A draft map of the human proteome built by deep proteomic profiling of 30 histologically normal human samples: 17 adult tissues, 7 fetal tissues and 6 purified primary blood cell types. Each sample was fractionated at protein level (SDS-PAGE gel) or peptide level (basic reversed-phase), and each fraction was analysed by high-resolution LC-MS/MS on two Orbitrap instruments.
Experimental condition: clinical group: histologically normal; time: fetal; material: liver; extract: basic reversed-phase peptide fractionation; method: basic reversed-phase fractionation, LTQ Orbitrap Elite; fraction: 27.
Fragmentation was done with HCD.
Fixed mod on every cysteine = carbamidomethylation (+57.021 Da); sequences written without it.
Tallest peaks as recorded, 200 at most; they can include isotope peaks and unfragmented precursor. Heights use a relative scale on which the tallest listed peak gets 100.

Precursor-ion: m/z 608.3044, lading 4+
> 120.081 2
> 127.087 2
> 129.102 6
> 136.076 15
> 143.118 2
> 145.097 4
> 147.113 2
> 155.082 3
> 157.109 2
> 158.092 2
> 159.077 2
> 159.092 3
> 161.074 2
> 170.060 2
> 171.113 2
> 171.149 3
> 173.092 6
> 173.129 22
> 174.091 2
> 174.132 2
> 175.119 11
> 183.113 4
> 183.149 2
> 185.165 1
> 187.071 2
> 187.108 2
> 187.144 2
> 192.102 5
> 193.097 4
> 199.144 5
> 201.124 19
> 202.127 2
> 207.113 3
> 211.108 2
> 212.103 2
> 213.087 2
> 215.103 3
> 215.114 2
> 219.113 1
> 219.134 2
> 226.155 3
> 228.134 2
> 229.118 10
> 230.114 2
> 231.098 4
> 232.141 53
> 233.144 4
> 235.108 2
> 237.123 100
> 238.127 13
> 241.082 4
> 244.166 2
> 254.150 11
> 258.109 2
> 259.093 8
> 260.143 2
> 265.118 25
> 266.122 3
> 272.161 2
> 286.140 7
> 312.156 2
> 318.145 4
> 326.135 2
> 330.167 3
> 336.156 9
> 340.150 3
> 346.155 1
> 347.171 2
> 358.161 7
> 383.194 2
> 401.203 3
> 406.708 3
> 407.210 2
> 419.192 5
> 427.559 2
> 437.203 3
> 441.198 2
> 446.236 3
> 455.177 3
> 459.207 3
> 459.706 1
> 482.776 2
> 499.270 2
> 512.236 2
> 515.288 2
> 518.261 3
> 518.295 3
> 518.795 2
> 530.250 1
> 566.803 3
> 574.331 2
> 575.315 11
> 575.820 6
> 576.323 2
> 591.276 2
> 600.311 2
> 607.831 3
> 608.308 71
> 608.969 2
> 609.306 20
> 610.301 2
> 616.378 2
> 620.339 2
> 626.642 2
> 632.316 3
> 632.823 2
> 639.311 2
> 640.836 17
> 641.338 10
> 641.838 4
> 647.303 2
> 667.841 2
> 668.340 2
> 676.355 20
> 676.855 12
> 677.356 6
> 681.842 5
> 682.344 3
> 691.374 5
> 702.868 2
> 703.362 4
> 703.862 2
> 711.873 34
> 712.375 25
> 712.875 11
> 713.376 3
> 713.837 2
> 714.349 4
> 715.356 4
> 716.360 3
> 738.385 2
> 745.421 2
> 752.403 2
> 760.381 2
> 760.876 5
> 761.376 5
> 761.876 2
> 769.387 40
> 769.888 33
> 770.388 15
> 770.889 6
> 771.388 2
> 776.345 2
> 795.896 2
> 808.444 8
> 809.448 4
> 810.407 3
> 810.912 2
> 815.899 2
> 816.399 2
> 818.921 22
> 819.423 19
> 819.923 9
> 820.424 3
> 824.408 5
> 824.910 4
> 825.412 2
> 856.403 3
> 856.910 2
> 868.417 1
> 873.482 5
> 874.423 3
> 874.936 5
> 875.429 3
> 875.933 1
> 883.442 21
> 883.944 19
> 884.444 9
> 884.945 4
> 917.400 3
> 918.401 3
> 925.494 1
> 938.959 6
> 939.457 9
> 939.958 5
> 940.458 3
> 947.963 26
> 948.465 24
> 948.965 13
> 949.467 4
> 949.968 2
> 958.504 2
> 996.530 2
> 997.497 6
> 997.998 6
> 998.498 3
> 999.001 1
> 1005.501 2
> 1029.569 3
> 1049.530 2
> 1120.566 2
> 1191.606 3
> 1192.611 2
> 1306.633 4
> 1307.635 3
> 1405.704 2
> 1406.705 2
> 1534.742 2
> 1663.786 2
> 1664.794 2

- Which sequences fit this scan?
  TYATVEEVDAAMNARPHKVDGR [99%]

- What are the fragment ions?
  136.076: immonium Y
145.097: AT-CO internal
155.082: AT-H2O internal
157.109: y1-H2O
158.092: y1-NH3
159.077: DA-CO internal
173.092: AT internal
173.129: TV-CO internal
174.132: TV-CO internal M+1
175.119: y1
183.113: TV-H2O internal
187.071: DA internal
187.108: VD-CO internal
201.124: TV internal
202.127: TV internal M+1
207.113: YA-CO internal
211.108: VE-H2O internal
215.103: VD internal
215.114: y2-NH3
229.118: VE internal
231.098: EE-CO internal
232.141: y2
233.144: y2 M+1
235.108: YA internal
237.123: a2
238.127: a2 M+1
241.082: EE-H2O internal
254.150: ATV-H2O internal
258.109: DAA internal
259.093: EE internal
265.118: b2
266.122: b2 M+1
272.161: ATV internal
286.140: VDA internal
312.156: TVE-H2O internal
318.145: b3-H2O
330.167: TVE internal
336.156: b3
340.150: VEE-H2O internal
347.171: y3
358.161: VEE internal
401.203: ATVE internal
419.192: b4-H2O
427.559: y11 3+
437.203: b4
446.236: y4
459.207: TVEE internal
482.776: y8 2+
518.261: b5-H2O
518.295: y9 2+
518.795: y9 2+ M+1
566.803: y10-NH3 2+
574.331: y5
575.315: y10 2+
575.820: y10 2+ M+1
576.323: y10 2+ M+2
632.316: y17 3+
640.836: y11 2+
641.338: y11 2+ M+1
641.838: y11 2+ M+2
647.303: b6-H2O
667.841: y12-NH3 2+
668.340: y12-NH3 2+ M+1
676.355: y12 2+
676.855: y12 2+ M+1
677.356: y12 2+ M+2
702.868: y13-H2O 2+
703.362: y13-NH3 2+
703.862: y13-NH3 2+ M+1
711.873: y13 2+
712.375: y13 2+ M+1
712.875: y13 2+ M+2
713.376: y13 2+ M+3
760.381: y14-H2O 2+
760.876: y14-NH3 2+
761.376: y14-NH3 2+ M+1
761.876: y14-NH3 2+ M+2
769.387: y14 2+
769.888: y14 2+ M+1
770.388: y14 2+ M+2
770.889: y14 2+ M+3
776.345: b7-H2O
808.444: y7
809.448: y7 M+1
810.407: y15-NH3 2+
810.912: y15-NH3 2+ M+1
818.921: y15 2+
819.423: y15 2+ M+1
819.923: y15 2+ M+2
820.424: y15 2+ M+3
874.936: y16-NH3 2+
883.442: y16 2+
883.944: y16 2+ M+1
884.444: y16 2+ M+2
884.945: y16 2+ M+3
938.959: y17-H2O 2+
939.457: y17-NH3 2+
939.958: y17-NH3 2+ M+1
940.458: y17-NH3 2+ M+2
947.963: y17 2+
948.465: y17 2+ M+1
948.965: y17 2+ M+2
949.467: y17 2+ M+3
997.497: y18 2+
997.998: y18 2+ M+1
998.498: y18 2+ M+2
999.001: y18 2+ M+3
1405.704: y13-NH3
1406.705: y13-NH3 M+1

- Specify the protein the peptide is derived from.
  Heterogeneous nuclear ribonucleoprotein A1 (HNRNPA1, P09651), residues 61 to 82; the same sequence is also encoded elsewhere (other genes: 1).